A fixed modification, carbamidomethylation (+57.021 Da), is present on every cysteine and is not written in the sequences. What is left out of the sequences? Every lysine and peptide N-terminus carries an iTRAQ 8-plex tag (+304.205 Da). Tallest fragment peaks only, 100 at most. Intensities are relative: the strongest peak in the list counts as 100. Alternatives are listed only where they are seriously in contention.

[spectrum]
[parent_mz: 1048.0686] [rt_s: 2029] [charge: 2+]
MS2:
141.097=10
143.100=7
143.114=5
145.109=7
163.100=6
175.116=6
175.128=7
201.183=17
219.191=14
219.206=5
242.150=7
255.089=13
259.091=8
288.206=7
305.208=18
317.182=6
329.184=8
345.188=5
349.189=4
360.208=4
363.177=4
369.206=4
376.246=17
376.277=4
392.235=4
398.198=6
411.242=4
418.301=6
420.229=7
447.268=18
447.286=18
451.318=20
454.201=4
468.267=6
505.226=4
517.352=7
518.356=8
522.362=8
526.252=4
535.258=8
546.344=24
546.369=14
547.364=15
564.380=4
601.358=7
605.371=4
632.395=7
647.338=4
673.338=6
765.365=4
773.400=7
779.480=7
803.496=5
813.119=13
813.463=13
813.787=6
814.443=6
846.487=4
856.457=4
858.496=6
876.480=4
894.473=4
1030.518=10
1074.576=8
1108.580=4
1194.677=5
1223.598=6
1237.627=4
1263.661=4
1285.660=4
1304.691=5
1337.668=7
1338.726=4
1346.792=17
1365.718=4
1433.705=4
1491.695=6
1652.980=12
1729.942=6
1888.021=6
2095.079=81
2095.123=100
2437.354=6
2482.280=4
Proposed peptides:
* AAVPSGASTGVYEALELR: strong, 90%
Modifications: only the fixed ones; Error: -1.8 ppm; Backbone bonds with an ion: 8 of 17; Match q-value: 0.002
Interpreted peaks:
mz,ion
175.116,y1
288.206,y2
305.208,tag ion
376.246,b1
447.286,b2
518.356,a3
546.344,b3
601.358,y5
858.496,b7
1237.627,y11
1365.718,b12
2095.123,precursor

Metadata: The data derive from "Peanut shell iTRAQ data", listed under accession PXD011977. Material from Arachis hypogaea was analysed. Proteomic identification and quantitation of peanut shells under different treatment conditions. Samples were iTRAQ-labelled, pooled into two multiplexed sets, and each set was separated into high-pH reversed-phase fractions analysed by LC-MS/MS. Experimental condition: run type: fraction series; material: shell; extract: high-pH reversed-phase peptide fraction; itraq channels: mixed treatment conditions. Digestion enzyme: trypsin. The mass spectrometer used for acquisition was TripleTOF 5600.